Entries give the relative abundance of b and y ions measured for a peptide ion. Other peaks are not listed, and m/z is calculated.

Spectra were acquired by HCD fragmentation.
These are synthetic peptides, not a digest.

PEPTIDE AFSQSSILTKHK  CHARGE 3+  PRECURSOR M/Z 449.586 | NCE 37
pico 147.113 intens. 0.340 <y1>
pico 219.113 intens. 0.350 <b2>
pico 257.161 intens. 0.010 <y4(2+)>
pico 284.172 intens. 1.000 <y2>
pico 306.145 intens. 0.030 <b3>
pico 313.703 intens. 0.030 <y5(2+)>
pico 370.245 intens. 0.020 <y6(2+)>
pico 412.267 intens. 0.260 <y3>
pico 413.761 intens. 0.030 <y7(2+)>
pico 457.277 intens. 0.090 <y8(2+)>
pico 513.314 intens. 0.560 <y4>
pico 521.306 intens. 0.020 <y9(2+)>
pico 532.293 intens. 0.020 <b10(2+)>
pico 564.822 intens. 0.080 <y10(2+)>
pico 626.398 intens. 0.580 <y5>
pico 638.356 intens. 0.010 <y11(2+)>
pico 739.482 intens. 0.180 <y6>
pico 826.515 intens. 0.200 <y7>
pico 913.547 intens. 0.440 <y8>
pico 1128.637 intens. 0.010 <y10>

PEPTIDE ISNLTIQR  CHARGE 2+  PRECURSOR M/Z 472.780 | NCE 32
pico 175.119 intens. 0.110 <y1>
pico 201.123 intens. 0.140 <b2>
pico 303.178 intens. 0.070 <y2>
pico 315.166 intens. 0.120 <b3>
pico 416.262 intens. 0.170 <y3>
pico 428.250 intens. 0.010 <b4>
pico 517.309 intens. 0.560 <y4>
pico 630.393 intens. 0.280 <y5>
pico 744.436 intens. 0.660 <y6>
pico 831.468 intens. 1.000 <y7>

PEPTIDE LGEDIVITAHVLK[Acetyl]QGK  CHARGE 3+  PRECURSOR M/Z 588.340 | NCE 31
pico 147.113 intens. 0.110 <y1>
pico 171.113 intens. 0.290 <b2>
pico 204.134 intens. 0.150 <y2>
pico 300.155 intens. 0.140 <b3>
pico 332.193 intens. 0.120 <y3>
pico 415.182 intens. 0.340 <b4>
pico 426.259 intens. 0.070 <y7(2+)>
pico 502.298 intens. 0.190 <y4>
pico 512.301 intens. 0.230 <y9(2+)>
pico 528.266 intens. 0.110 <b5>
pico 568.843 intens. 0.490 <y10(2+)>
pico 615.382 intens. 0.250 <y5>
pico 618.377 intens. 0.690 <y11(2+)>
pico 627.335 intens. 0.040 <b6>
pico 674.919 intens. 0.240 <y12(2+)>
pico 714.451 intens. 0.200 <y6>
pico 732.433 intens. 0.370 <y13(2+)>
pico 796.954 intens. 0.210 <y14(2+)>
pico 825.465 intens. 1.000 <y15(2+)>
pico 851.510 intens. 0.340 <y7>
pico 922.547 intens. 0.250 <y8>
pico 1023.595 intens. 0.530 <y9>
pico 1136.679 intens. 0.340 <y10>
pico 1235.747 intens. 0.190 <y11>

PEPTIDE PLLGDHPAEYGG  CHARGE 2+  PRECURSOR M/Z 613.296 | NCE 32
pico 133.061 intens. 0.300 <y2>
pico 211.144 intens. 1.000 <b2>
pico 296.124 intens. 0.330 <y3>
pico 324.228 intens. 0.140 <b3>
pico 365.698 intens. 0.050 <b7(2+)>
pico 401.216 intens. 0.230 <b8(2+)>
pico 465.738 intens. 0.650 <b9(2+)>
pico 496.277 intens. 0.120 <b5>
pico 547.269 intens. 0.210 <b10(2+)>
pico 593.257 intens. 0.570 <y6>
pico 633.336 intens. 0.470 <b6>
pico 730.315 intens. 0.120 <y7>
pico 801.425 intens. 0.100 <b8>
pico 902.364 intens. 0.240 <y9>
pico 930.468 intens. 0.480 <b9>
pico 1015.448 intens. 0.780 <y10>
pico 1093.531 intens. 0.100 <b10>
pico 1128.532 intens. 0.370 <y11>

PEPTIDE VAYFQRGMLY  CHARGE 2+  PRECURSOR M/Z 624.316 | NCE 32
pico 171.113 intens. 0.420 <b2>
pico 182.081 intens. 0.420 <y1>
pico 295.165 intens. 0.230 <y2>
pico 334.176 intens. 0.120 <b3>
pico 411.716 intens. 0.040 <b7(2+)>
pico 457.731 intens. 0.020 <y7(2+)>
pico 477.237 intens. 0.010 <b8(2+)>
pico 539.263 intens. 0.020 <y8(2+)>
pico 639.328 intens. 0.160 <y5>
pico 765.404 intens. 0.060 <b6>
pico 767.387 intens. 0.500 <y6>
pico 822.426 intens. 0.130 <b7>
pico 914.455 intens. 0.960 <y7>
pico 953.466 intens. 0.540 <b8>
pico 1066.550 intens. 0.160 <b9>
pico 1077.519 intens. 1.000 <y8>
pico 1148.556 intens. 0.390 <y9>

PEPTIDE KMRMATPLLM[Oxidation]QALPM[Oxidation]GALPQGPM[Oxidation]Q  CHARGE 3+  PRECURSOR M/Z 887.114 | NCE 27
pico 147.076 intens. 0.431 <y1>
pico 294.112 intens. 0.121 <y2>
pico 391.165 intens. 0.535 <y3>
pico 448.186 intens. 0.586 <y4>
pico 521.799 intens. 0.103 <b9(2+)>
pico 595.316 intens. 0.121 <b10(2+)>
pico 618.321 intens. 0.052 <b5>
pico 659.346 intens. 0.224 <b11(2+)>
pico 673.297 intens. 1.000 <y6>
pico 694.864 intens. 0.638 <b12(2+)>
pico 719.369 intens. 0.155 <b6>
pico 751.406 intens. 0.621 <b13(2+)>
pico 786.381 intens. 0.103 <y7>
pico 873.450 intens. 0.086 <b15(2+)>
pico 929.506 intens. 0.103 <b8>
pico 937.480 intens. 0.328 <b17(2+)>
pico 994.022 intens. 0.914 <b18(2+)>
pico 1042.590 intens. 0.155 <b9>
pico 1106.577 intens. 0.362 <b20(2+)>
pico 1135.088 intens. 0.328 <b21(2+)>
pico 1158.528 intens. 0.414 <y11>
pico 1189.625 intens. 0.069 <b10>
pico 1388.721 intens. 0.069 <b12>
pico 1501.805 intens. 0.293 <b13>

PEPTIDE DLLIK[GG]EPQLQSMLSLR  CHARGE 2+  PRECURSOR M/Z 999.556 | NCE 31
pico 175.119 intens. 0.030 <y1>
pico 229.118 intens. 0.250 <b2>
pico 288.203 intens. 0.020 <y2>
pico 342.202 intens. 0.460 <b3>
pico 375.235 intens. 0.060 <y3>
pico 455.286 intens. 0.080 <b4>
pico 488.319 intens. 0.040 <y4>
pico 586.826 intens. 0.050 <y10(2+)>
pico 619.360 intens. 0.030 <y5>
pico 697.424 intens. 0.060 <b5>
pico 706.392 intens. 0.080 <y6>
pico 772.417 intens. 0.120 <y12(2+)>
pico 826.467 intens. 0.080 <b6>
pico 828.959 intens. 0.110 <y13(2+)>
pico 834.450 intens. 0.090 <y7>
pico 885.501 intens. 0.030 <y14(2+)>
pico 947.534 intens. 0.060 <y8>
pico 1075.593 intens. 0.030 <y9>
pico 1172.646 intens. 1.000 <y10>
pico 1301.688 intens. 0.400 <y11>
pico 1543.826 intens. 0.250 <y12>
pico 1656.910 intens. 0.040 <y13>